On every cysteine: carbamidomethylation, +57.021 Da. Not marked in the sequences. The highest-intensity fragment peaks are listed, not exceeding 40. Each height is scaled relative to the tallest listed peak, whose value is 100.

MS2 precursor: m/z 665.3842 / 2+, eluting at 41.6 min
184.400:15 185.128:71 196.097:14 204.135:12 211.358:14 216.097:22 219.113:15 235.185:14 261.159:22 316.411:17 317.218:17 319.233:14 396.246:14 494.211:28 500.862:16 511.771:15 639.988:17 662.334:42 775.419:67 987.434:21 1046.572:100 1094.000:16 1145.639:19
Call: ALVGTILTVDEAK 90%
Precursor mass error: -1.0 ppm | Explained intensity: 50% | Backbone bonds with an ion: 4 of 12 | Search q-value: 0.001 | Observed mass: 1328.754 Da
What each peak is:
662.334: y6
775.419: y7 +L
1046.572: y10 +GTI
1145.639: y11 +V
185.128: b2 +AL

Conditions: The sample material stems from Thermochaetoides thermophila. Recorded for this sample: material: purified mitochondrial complex I. Digestion was done with trypsin. Acquisition: HCD on Orbitrap Fusion Lumos.